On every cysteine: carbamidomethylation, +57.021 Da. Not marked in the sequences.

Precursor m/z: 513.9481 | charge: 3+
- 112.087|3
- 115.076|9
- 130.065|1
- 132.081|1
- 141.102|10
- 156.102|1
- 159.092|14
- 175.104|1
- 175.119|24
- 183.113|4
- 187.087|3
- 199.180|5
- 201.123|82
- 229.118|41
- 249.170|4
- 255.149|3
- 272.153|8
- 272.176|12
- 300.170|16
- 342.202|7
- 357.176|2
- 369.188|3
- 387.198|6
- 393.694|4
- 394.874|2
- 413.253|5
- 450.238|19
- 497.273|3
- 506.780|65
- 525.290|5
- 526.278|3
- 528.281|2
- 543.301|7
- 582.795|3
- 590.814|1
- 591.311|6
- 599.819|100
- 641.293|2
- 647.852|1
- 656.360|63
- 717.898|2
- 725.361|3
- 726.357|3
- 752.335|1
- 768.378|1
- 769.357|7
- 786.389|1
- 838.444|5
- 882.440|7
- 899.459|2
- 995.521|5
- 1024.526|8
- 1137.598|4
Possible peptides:
1. DLLWLIQDRPDR 0.99
Modified residues: none | Calculated monoisotopic mass: 1538.8205 Da | Precursor mass error: +1.3 ppm | Bonds covered: 8 of 11 | Protein match: DNA replication licensing factor MCM7 (MCM7, P33993) | Position in protein: 516-527 | Species: Homo sapiens | Stretches of unproven order: D1-L2, Q7-D8, P10-D11
Annotated peaks: 112.087: imm. R-NH3, 159.092: imm. W, 175.119: y1, 201.123: a2, 229.118: b2, 272.153: y4++, 272.176: internal LW-CO, 300.170: internal LW, 342.202: b3, 357.176: internal IQD, 369.188: y3-H2O, 387.198: y3, 393.694: y6++, 413.253: internal LLW, 450.238: y7++, 506.780: y8++, 525.290: y4-H2O, 528.281: b4, 543.301: y4, 590.814: y9-H2O++, 591.311: y9-NH3++, 599.819: y9++, 641.293: y5-NH3, 647.852: y10-NH3++, 656.360: y10++, 768.378: y6-H2O, 769.357: y6-NH3, 786.389: y6, 882.440: y7-NH3, 995.521: y8-NH3

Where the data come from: Sample origin: Homo sapiens. Experimental condition: run type: fraction series; strain: Hep3B; material: cells; health: hepatocellular carcinoma; method: Q Exactive, data-dependent LC-MS/MS; fraction: fraction 13. How were the ions fragmented? By HCD.